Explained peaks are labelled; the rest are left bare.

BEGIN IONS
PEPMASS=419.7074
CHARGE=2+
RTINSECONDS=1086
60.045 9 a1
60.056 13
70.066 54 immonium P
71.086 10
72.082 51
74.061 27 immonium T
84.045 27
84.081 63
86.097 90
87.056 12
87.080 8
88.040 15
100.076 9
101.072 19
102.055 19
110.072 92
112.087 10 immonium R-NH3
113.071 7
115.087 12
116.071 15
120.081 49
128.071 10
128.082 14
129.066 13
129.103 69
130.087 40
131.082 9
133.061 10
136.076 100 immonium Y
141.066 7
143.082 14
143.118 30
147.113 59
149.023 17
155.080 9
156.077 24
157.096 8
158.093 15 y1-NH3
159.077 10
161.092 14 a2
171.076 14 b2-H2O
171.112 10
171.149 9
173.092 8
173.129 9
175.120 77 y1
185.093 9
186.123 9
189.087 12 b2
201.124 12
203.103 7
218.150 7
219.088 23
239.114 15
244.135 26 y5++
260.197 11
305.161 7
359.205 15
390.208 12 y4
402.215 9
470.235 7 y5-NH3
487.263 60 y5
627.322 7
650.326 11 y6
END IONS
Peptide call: STYPSAGR (probable)
Formula: C35H55N11O13
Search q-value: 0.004
Taxon: Caenorhabditis elegans

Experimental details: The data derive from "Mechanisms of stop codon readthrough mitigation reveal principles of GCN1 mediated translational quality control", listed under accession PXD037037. Organisms in this study: Caenorhabditis elegans and Homo sapiens. The peptides result from digestion with trypsin. Acquisition details: instrument Q Exactive HF, fragmentation HCD.